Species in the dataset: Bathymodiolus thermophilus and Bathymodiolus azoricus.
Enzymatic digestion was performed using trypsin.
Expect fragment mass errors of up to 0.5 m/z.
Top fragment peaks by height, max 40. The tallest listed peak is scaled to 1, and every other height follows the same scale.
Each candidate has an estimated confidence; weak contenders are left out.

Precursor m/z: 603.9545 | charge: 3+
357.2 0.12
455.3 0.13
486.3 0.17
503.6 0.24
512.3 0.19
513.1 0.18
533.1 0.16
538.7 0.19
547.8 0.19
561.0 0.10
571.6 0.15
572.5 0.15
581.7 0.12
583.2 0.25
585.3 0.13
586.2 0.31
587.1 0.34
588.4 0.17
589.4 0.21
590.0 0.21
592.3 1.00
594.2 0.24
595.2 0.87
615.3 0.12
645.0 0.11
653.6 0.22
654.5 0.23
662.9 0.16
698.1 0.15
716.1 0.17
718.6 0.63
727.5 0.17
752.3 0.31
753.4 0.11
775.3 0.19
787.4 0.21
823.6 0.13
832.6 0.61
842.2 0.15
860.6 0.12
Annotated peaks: 357.2 = b4, 486.3 = b5, 512.3 = y9^2, 533.1 = b10^2, 547.8 = y10^2, 583.2 = b11^2, 615.3 = b6, 662.9 = y12^2, 716.1 = b7, 727.5 = y13^2, 752.3 = b14-H2O^2, 787.4 = b8, 823.6 = b16-H2O^2, 832.6 = b16^2, 860.6 = y8
Match: GADIEETAYNTNLEAAK
P(correct): 90%
Competing matches: none
Elemental formula: C76H120N20O31
Cleavages seen: 9 of 16
Residues the ladder does not order: G1-I4, N12-A16